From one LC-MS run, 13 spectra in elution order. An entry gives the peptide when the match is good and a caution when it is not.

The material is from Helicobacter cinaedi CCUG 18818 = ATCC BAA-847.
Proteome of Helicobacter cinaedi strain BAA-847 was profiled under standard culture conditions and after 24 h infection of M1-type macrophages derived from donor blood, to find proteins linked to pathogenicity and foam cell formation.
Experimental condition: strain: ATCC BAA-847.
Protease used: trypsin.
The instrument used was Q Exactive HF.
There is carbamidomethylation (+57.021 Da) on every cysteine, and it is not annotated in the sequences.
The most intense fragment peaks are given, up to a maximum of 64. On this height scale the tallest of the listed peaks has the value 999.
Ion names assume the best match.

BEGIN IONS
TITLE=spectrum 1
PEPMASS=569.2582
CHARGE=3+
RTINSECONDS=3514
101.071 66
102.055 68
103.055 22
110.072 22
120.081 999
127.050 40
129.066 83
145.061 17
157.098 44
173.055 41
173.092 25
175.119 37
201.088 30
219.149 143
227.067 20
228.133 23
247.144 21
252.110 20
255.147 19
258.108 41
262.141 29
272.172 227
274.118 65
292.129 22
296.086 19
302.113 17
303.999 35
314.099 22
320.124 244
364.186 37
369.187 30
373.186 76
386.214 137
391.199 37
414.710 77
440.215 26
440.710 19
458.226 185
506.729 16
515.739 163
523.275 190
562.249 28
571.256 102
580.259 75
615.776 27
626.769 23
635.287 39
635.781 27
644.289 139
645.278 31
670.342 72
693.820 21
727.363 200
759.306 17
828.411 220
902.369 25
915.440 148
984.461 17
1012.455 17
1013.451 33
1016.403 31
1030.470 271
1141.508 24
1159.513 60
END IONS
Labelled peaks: no ion series assigned
Sequences that fit: no peptide assigned
Precursor neutral mass: 1704.753 Da

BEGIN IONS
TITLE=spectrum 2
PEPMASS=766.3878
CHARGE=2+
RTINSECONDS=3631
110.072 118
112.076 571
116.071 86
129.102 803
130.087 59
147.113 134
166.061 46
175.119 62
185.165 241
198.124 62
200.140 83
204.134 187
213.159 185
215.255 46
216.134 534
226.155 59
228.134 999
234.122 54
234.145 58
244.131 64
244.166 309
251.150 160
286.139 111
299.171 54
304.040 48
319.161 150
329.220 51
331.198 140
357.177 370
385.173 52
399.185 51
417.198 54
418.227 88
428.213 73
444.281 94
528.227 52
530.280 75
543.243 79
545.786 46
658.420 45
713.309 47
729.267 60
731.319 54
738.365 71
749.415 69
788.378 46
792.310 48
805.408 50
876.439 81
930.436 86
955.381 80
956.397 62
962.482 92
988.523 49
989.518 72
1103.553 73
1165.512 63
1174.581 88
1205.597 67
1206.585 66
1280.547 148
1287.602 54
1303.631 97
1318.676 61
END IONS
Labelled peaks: no ion series assigned
Sequences that fit: no reliable match
Precursor neutral mass: 1530.761 Da

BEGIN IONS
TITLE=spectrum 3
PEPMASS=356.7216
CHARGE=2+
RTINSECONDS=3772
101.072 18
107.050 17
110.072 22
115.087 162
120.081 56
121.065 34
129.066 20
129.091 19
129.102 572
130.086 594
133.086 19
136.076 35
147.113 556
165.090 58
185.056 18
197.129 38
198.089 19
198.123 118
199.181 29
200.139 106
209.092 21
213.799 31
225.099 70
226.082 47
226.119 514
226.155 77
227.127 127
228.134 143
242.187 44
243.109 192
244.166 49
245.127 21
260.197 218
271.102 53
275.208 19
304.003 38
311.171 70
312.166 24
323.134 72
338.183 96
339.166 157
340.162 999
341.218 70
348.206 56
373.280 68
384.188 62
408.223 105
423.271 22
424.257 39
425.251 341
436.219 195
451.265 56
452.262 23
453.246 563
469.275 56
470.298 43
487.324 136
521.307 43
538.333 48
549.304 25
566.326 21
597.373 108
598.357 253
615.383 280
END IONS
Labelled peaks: no ion series assigned
Sequences that fit: no reliable match
Precursor neutral mass: 711.429 Da

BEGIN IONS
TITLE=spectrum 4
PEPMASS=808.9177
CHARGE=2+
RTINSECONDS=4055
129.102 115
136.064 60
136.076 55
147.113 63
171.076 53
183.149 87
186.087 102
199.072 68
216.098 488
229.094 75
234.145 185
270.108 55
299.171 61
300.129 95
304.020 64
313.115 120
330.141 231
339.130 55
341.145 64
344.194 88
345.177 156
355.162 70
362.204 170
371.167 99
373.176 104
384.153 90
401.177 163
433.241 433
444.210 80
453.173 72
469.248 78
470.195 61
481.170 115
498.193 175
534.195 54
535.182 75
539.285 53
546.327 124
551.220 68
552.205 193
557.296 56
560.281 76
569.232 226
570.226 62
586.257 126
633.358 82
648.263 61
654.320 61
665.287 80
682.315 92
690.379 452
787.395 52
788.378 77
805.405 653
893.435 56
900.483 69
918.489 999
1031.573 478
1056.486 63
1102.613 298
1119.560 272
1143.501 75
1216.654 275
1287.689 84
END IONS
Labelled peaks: no ion series assigned
Sequences that fit: none found
Precursor neutral mass: 1615.821 Da

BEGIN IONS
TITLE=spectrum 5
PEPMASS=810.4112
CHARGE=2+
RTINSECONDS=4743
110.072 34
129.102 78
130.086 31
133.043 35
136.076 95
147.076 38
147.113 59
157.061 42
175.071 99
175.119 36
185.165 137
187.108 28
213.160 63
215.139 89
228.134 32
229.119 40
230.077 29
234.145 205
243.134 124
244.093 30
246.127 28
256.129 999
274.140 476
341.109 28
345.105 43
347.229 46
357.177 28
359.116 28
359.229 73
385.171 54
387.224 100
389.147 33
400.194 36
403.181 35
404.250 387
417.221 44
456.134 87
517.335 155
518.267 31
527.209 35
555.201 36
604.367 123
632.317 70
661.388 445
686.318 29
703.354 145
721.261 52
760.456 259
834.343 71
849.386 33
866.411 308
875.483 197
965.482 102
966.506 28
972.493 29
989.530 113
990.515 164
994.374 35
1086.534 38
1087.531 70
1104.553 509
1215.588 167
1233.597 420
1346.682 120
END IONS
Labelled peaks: no ion series assigned
Sequences that fit: no peptide assigned
Precursor neutral mass: 1618.808 Da
Part of the spectrum fits: GHDM[Oxidation]TYICLDNEVYANTGGQR, charge 3, m/z 810.69; its peaks: 175.12: y1 | 417.22: y4 | 518.27: y5 | 721.26: b6 | 834.34: b7 | 866.41: y8 | 965.48: y9 | 994.37: b8

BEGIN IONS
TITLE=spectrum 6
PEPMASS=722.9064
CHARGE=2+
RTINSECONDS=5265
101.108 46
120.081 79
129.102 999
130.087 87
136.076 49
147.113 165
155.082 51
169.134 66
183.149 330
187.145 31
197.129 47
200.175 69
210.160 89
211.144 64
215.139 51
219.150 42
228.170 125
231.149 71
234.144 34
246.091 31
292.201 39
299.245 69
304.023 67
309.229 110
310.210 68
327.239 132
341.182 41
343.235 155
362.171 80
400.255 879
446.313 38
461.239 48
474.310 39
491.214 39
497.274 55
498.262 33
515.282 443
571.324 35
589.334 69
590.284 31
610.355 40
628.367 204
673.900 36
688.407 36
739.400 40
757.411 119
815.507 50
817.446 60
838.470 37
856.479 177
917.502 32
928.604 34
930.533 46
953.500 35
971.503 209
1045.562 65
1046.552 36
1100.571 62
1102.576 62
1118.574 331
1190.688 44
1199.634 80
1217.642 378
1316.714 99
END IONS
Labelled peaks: 1217.64: y12 | 1118.57: y11 | 327.24: b3 | 228.17: b2 | 309.23: b3-18 | 210.16: b2-18 | 299.25: a3 | 200.18: a2 | 310.21: b3-17 | 211.14: b2-17 | 1100.57: y11-18 | 101.11: imm K
Sequences that fit:
1) VKVSGRLAGAEMAR (confidence 0.60)
2) anything else (confidence 0.40)
Precursor neutral mass: 1443.798 Da

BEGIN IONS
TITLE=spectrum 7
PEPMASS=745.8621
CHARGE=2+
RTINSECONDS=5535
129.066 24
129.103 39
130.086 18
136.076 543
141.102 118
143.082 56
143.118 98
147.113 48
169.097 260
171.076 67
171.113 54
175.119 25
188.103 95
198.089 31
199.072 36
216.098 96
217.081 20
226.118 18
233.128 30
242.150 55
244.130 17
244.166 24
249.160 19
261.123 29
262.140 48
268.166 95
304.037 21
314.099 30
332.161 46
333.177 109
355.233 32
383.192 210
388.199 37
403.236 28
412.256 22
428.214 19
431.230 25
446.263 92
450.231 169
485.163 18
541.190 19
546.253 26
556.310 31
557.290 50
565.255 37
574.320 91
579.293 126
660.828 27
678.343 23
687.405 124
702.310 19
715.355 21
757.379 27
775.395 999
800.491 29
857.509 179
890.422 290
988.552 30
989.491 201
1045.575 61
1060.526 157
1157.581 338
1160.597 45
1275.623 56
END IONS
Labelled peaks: no ion series assigned
Sequences that fit: no confident match
Precursor neutral mass: 1489.710 Da
Part of the spectrum fits: GIYPAVDPLDSTSR, charge 2, m/z 745.88; its peaks: 171.11: b2 | 175.12: y1 | 431.23: b4 | 450.23: y4 | 565.26: y5 | 678.34: y6 | 775.40: y7 | 890.42: y8 | 989.49: y9 | 1060.53: y10 | 1157.58: y11

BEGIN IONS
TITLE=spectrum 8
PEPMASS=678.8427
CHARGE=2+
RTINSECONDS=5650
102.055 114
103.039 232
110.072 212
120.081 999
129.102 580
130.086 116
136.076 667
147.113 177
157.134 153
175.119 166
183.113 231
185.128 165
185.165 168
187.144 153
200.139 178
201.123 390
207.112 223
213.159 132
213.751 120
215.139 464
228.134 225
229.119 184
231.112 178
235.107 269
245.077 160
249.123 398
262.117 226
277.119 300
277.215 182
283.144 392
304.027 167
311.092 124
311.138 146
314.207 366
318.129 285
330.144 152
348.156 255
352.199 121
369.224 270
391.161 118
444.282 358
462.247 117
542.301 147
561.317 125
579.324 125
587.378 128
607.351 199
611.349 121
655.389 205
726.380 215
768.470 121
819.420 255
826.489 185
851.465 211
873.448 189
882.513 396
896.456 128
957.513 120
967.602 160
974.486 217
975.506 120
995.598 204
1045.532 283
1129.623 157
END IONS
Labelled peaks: no ion series assigned
Sequences that fit: no confident match
Precursor neutral mass: 1355.671 Da

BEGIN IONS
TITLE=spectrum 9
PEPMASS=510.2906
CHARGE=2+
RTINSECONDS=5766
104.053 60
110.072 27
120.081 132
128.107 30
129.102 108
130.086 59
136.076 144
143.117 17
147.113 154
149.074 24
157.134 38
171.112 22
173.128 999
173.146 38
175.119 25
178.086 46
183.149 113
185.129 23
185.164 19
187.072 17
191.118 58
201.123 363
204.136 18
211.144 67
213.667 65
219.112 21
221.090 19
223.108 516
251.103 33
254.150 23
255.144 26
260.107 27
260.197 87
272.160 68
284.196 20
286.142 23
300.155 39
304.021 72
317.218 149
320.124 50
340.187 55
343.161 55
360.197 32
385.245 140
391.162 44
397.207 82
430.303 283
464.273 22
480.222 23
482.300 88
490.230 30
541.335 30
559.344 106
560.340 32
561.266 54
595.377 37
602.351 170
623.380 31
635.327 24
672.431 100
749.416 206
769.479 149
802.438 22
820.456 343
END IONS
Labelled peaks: 223.11: a2 | 430.30: y4 | 147.11: y1 | 769.48: y7 | 136.08: imm Y | 385.25: y7^2 | 129.10: y1-18 | 559.34: y5 | 672.43: y6 | 260.20: y2 | 397.21: int(PLEG) | 130.09: y1-17 | 340.19: int(PLE) | 300.16: int(LEG) | 251.10: b2 | 623.38: int(PLEGIL) | 541.34: y5-18 | 284.20: int(GIL)
Sequences that fit:
1) SYPLEGILK (confidence 0.90)
Modifications: none; Elemental formula: C48H78N10O14; Calculated monoisotopic mass: 1018.5699 Da; Precursor mass error: -3.2 ppm; Share of listed intensity explained: 36%; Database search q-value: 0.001; Precursor neutral mass: 1018.567 Da

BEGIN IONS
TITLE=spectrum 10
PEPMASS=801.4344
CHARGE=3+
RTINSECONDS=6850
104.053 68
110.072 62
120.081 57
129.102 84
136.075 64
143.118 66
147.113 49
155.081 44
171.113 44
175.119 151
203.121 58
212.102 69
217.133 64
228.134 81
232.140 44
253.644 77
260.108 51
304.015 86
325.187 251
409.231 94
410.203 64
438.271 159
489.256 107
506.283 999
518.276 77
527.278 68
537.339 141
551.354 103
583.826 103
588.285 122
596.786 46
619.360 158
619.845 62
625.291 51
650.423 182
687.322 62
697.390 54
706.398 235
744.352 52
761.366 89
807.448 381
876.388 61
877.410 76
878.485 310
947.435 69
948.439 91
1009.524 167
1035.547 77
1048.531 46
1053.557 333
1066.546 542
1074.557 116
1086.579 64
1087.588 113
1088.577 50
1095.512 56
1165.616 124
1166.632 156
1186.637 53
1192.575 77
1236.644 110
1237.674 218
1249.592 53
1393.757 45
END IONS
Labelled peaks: no ion series assigned
Sequences that fit: unassigned
Precursor neutral mass: 2401.281 Da

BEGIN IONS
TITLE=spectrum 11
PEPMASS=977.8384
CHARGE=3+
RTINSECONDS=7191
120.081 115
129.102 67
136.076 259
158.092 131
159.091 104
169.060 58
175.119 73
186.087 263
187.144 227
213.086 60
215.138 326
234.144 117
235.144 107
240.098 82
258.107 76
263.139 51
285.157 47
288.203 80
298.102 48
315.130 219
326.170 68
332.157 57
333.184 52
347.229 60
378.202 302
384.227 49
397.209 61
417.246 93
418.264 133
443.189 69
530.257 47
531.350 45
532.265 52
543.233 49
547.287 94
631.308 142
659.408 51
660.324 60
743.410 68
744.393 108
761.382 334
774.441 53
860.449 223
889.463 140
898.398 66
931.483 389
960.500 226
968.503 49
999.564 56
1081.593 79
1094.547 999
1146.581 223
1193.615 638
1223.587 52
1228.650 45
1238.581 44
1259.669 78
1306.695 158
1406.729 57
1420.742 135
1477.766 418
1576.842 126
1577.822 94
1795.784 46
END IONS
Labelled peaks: no ion series assigned
Sequences that fit: no peptide assigned
Precursor neutral mass: 2930.493 Da
Part of the spectrum fits: TLYVGNLVYAVTQDELR, charge 2, m/z 977.52; its peaks: 175.12: y1 | 215.14: b2 | 288.20: y2 | 378.20: b3 | 417.25: y3 | 761.38: y6 | 860.45: y7 | 931.48: y8 | 1094.55: y9 | 1193.62: y10 | 1306.70: y11 | 1420.74: y12 | 1477.77: y13 | 1576.84: y14

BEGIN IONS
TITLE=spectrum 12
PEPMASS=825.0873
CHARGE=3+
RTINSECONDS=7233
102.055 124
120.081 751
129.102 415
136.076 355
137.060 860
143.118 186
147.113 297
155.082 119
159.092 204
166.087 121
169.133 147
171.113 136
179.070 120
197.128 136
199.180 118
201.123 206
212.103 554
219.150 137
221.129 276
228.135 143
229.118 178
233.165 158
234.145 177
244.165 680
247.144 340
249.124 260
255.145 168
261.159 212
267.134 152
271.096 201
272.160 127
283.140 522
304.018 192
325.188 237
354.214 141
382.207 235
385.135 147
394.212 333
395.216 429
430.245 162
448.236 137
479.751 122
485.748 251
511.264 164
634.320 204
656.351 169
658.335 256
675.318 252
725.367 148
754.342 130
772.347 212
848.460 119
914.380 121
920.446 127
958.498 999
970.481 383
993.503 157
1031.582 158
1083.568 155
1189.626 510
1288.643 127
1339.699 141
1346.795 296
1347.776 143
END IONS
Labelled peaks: no ion series assigned
Sequences that fit: no peptide assigned
Precursor neutral mass: 2472.240 Da

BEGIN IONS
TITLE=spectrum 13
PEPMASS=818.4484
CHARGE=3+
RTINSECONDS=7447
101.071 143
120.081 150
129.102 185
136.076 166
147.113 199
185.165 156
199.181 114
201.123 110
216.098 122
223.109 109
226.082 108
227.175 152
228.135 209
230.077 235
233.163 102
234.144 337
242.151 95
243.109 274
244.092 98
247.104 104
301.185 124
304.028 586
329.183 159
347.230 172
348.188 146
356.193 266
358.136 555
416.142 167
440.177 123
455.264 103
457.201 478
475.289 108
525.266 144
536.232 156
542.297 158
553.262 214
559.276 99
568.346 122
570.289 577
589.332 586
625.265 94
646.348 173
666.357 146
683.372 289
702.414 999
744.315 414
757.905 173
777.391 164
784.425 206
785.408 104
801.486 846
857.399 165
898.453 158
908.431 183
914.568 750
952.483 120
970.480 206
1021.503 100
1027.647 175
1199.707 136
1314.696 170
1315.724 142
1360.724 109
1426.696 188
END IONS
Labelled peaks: no ion series assigned
Sequences that fit: no reliable match
Precursor neutral mass: 2452.323 Da
Part of the spectrum fits: SYGISFSPTPPSVILMMGLQGSGK, charge 3, m/z 818.75; its peaks: 147.11: y1 | 348.19: y4 | 589.33: y6 | 646.35: y7 | 777.39: y8 | 908.43: y9